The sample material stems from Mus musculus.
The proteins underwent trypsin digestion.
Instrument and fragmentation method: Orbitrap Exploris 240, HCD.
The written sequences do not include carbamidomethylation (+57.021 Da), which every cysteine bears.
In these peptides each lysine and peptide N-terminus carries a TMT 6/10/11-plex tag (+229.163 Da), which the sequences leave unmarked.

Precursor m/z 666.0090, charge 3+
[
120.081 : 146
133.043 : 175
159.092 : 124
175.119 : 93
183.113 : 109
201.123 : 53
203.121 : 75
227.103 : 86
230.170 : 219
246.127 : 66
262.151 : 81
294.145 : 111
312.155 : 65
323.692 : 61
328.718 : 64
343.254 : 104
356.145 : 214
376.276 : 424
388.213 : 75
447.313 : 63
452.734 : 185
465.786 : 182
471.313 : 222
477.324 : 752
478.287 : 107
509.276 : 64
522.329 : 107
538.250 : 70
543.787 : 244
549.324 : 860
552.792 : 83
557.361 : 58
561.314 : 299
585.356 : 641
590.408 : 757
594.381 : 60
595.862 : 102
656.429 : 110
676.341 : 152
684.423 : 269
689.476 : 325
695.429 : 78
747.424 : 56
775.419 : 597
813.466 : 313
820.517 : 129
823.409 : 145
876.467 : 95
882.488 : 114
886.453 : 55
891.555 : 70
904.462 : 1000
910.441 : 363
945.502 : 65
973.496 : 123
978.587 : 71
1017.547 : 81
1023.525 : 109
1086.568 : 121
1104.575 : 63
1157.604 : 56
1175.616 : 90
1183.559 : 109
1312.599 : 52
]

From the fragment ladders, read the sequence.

Taking the precursor at m/z 666.0090 with its charge of 3+, we get a neutral mass of 1995.005 Da.

Series: y; read from: C-terminus; start: water plus a proton (19.018):
y1 175.119: +156.101 = R
y2 262.151: +87.032 = S
y4 561.314: +299.163 = a gap (could be L/I + W, in either order)
y5 676.341: +115.027 = D
y6 823.409: +147.068 = F
y7 910.441: +87.032 = S
y8 1023.525: +113.084 = L/I
y9 1183.559: +160.034 = C(+57.02)
y10 1312.599: +129.040 = E
Whole peptide (MH+) minus the last y ion: 683.41 = a gap, left open

b ions in order from the N-terminus, measured from a proton (1.007):
b1 343.254: +342.247 = L/I with the terminal +229.16
b2 471.313: +128.059 = Q
b3 585.356: +114.043 = N
b4 684.423: +99.067 = V
b5 813.466: +129.043 = E
b6 973.496: +160.030 = C(+57.02)

What the steps support is LQNVECLSFD<gap 299.163>SR; they leave the rest open. Mass does not tell L from I, so L stands for either.

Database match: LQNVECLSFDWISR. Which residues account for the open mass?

299.163 Da is WI, whose residues add up to 299.163.
Its calculated mass is 1995.009 Da, and the precursor gives 1995.005.

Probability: 99%
Ion assignments: F immonium = 120.081 | C(cam) immonium = 133.043 | W immonium = 159.092 | y1 = 175.119 | intact tag = 230.170 | y2 = 262.151 | b1 = 343.254 | b2 = 471.313 | a3 = 557.361 | y4 = 561.314 | b3 = 585.356 | a4 = 656.429 | y5 = 676.341 | b4 = 684.423 | b5 = 813.466 | y6 = 823.409 | y7 = 910.441 | a6 = 945.502 | b6 = 973.496 | y8 = 1023.525 | y9 = 1183.559 | y10 = 1312.599
Probable second peptide in the scan: TFAPEEISAMVLTK/3 at m/z 665.71, with y1 = 376.276 | y2 = 477.324 | b2 = 478.287 | b3 = 549.324 | y3 = 590.408 | y4 = 689.476 | b5 = 775.419 | y5 = 820.517 | y6 = 891.555 | b6 = 904.462 | y7 = 978.587 | b7 = 1017.547 | b8 = 1104.575 | b9 = 1175.616